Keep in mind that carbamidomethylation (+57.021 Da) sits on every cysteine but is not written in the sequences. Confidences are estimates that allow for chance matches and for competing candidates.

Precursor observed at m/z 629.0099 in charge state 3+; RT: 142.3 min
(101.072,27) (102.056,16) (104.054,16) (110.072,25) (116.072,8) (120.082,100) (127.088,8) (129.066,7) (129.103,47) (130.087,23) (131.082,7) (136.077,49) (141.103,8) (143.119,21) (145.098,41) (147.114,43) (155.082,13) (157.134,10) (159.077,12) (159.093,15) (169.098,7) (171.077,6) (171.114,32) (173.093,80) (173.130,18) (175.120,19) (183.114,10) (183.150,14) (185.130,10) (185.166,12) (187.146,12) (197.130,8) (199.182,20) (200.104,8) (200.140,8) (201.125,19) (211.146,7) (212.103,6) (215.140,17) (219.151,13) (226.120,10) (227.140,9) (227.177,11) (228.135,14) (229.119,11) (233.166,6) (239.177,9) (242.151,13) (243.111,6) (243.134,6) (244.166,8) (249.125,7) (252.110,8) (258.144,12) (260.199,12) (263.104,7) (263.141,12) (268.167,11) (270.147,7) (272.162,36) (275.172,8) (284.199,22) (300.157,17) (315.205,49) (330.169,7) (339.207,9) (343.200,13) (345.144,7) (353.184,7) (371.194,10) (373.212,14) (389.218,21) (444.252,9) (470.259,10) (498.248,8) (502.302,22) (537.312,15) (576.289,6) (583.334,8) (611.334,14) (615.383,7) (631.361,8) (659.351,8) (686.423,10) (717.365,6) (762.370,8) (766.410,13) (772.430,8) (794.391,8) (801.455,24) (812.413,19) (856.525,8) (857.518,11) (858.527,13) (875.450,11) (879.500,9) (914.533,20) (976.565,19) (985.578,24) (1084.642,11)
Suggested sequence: FVNHLSNPPLMDFLLK
Posterior probability: 99%
PTMs: none
Formula: C89H137N21O22S
Monoisotopic mass: 1883.9968 Da
Intensity explained: 26%
Bond coverage: 9 of 15
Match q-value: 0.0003
Organism: Candida albicans
Neutral mass: 1884.008 Da
Identified fragments: 104.05 (M immonium), 110.07 (H immonium), 120.08 (F immonium), 129.10 (y1-H2O), 130.09 (y1-NH3), 147.11 (y1), 187.15 (y3++), 219.15 (a2), 260.20 (y2), 498.25 (b4), 537.31 (y9++), 611.33 (b5), 717.37 (internal-PLMDFL), 766.41 (y6), 794.39 (b7-H2O), 812.41 (b7), 879.50 (y7), 976.57 (y8)

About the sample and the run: The analysed material came from Candida albicans. The sample: material: isolated mitochondria; extract: FASP trypsin digest. The digest was prepared with trypsin. Instrument: LTQ Orbitrap Elite; fragmentation: HCD.